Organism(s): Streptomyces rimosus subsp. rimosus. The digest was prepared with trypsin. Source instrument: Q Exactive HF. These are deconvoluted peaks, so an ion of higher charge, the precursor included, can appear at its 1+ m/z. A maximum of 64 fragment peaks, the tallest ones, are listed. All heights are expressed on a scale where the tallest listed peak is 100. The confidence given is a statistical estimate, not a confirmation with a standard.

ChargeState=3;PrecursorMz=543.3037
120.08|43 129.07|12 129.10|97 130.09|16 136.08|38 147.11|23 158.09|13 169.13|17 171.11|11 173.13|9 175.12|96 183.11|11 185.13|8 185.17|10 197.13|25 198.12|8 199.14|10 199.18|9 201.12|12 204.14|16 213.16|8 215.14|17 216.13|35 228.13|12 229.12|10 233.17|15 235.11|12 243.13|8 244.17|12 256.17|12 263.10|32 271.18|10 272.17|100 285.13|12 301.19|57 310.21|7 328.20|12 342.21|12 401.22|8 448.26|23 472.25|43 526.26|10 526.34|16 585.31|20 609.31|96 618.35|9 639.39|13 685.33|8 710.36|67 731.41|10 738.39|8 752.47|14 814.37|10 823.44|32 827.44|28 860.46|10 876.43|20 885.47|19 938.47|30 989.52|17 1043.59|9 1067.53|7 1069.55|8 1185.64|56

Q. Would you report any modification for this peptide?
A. No, none to report.

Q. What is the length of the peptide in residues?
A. 15 residues in total.

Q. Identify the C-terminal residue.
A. K = lysine.

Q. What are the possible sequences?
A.
1. AGVSKPVLYQHFPGK (99%)

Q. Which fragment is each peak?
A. [(120.08, "imm F"), (129.07, "b2"), (129.10, "y1-18"), (130.09, "y1-17"), (136.08, "imm Y"), (147.11, "y1"), (204.14, "y2"), (228.13, "b3"), (301.19, "y3"), (310.21, "int PVL"), (448.26, "y4"), (585.31, "y5"), (639.39, "b7"), (738.39, "int PVLYQH"), (752.47, "b8"), (876.43, "y7"), (989.52, "y8"), (1043.59, "b10"), (1185.64, "y10")]

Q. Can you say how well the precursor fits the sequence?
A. Taking 543.3033 as the calculated m/z, the error equals +0.6 ppm.

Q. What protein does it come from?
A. HTH-type transcriptional regulator TtgW (ttgW3, A0ABY3YYS6), residues 51 to 65.